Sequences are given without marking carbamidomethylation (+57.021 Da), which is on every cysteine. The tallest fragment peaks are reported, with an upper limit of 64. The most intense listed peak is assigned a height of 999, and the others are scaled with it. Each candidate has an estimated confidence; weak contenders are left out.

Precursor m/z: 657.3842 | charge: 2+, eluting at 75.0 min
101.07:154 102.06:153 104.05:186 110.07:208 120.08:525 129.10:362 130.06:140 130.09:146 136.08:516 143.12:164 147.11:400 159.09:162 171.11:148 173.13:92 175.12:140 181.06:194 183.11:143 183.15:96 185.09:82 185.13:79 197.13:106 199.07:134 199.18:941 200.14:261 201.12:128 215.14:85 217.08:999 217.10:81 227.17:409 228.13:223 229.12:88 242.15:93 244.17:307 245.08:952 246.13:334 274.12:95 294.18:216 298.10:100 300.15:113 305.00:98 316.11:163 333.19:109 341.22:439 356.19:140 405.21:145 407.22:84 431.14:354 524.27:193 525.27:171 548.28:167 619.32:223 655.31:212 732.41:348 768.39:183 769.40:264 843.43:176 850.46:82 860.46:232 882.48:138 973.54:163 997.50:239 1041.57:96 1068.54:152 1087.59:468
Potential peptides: {"IINLQLASGAWK": 0.99}
Chemical formula: C61H100N16O16 | Precursor error: +2.7 ppm | Matched intensity: 34% | Neutral mass: 1312.754 Da | Termini: one end was not made by the enzyme | Stretches of unproven order: S8-A10
Interpreted peaks:
101.07	imm. Q
129.10	y1-H2O
130.09	y1-NH3
147.11	y1
159.09	imm. W
199.18	a2
227.17	b2
333.19	y2
341.22	b3
356.19	int NLQ
548.28	y5
619.32	y6
732.41	y7
843.43	y8-NH3
860.46	y8
973.54	y9
1087.59	y10

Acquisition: The proteins were cleaved with trypsin. Data were collected with HCD fragmentation on Q Exactive HF-X.